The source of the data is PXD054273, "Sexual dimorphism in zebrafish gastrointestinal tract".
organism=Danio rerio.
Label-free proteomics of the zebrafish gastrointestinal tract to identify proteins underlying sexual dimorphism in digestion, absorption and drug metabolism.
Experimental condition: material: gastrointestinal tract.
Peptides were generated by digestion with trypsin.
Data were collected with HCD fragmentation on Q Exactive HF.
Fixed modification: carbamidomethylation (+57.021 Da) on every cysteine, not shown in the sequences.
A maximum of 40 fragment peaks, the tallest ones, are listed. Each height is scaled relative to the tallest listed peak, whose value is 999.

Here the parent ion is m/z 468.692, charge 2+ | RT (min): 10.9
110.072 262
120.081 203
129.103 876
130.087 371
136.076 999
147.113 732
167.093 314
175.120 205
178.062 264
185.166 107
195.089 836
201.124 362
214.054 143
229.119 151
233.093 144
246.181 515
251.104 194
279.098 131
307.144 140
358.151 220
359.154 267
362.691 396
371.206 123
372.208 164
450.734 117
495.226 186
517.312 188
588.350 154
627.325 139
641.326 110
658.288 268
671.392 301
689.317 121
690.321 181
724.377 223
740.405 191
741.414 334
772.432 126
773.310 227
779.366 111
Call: YDYSTCK
Match confidence: 99%
Modified residues: only the fixed ones
Elemental formula: C40H57N9O15S
Calculated mass: 935.3695 Da
Explained intensity: 37%
Backbone bonds with an ion: 5 of 6
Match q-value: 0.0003
Taxon: Danio rerio
Observed mass: 935.369 Da
Stretches of unproven order: S4-T5
Identified fragments: 147.113 = y1 | 307.144 = y2 | 495.226 = y4 | 658.288 = y5 | 773.310 = y6 | 279.098 = b2 | 129.103 = y1-H2O | 130.087 = y1-NH3 | 251.104 = a2 | 136.076 = immonium Y